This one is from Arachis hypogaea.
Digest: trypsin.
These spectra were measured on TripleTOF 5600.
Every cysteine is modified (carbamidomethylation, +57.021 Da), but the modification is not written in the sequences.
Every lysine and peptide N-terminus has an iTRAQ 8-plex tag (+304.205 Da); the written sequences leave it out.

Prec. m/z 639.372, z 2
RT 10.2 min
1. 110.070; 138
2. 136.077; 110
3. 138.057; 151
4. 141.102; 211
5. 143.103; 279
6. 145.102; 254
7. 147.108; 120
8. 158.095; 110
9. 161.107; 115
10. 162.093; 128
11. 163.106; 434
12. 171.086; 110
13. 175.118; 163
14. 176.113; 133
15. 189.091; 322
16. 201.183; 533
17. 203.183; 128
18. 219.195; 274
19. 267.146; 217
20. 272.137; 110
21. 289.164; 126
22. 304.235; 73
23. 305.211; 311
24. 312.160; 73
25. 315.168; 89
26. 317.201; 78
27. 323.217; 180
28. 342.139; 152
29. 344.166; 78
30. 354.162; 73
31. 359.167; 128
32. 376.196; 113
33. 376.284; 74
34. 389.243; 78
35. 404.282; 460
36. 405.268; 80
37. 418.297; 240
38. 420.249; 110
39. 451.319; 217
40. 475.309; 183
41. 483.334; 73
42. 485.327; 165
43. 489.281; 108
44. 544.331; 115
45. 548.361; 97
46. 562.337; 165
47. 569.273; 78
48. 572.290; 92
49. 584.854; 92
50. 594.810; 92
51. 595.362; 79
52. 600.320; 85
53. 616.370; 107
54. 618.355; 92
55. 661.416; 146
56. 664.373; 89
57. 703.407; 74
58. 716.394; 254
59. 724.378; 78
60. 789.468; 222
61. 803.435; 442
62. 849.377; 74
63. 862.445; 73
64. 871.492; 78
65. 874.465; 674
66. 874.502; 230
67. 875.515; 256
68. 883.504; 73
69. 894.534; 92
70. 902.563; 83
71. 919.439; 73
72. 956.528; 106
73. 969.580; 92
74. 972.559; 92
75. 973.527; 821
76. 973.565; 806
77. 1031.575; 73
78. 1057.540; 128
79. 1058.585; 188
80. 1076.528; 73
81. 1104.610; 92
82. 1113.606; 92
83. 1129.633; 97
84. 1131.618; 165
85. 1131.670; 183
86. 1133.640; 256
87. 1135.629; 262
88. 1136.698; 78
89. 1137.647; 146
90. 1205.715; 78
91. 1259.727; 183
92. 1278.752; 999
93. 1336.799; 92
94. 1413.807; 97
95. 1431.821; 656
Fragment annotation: 175.118 [y1]; 289.164 [y2]; 376.196 [y3]; 489.281 [y4]; 716.394 [y6]; 803.435 [y7]; 874.465 [y8]; 404.282 [b1]; 475.309 [b2]; 661.416 [b4]; 789.468 [b5]; 902.563 [b6]; 158.095 [y1-NH3]; 272.137 [y2-NH3]; 359.167 [y3-NH3]; 600.320 [y5-NH3]; 544.331 [b3-H2O]; 972.559 [b7-NH3]; 376.284 [a1]; 305.211 [tag ion]
First choice: VASVQISNR
How sure: 0.99
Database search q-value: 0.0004; Residues the ladder does not order: none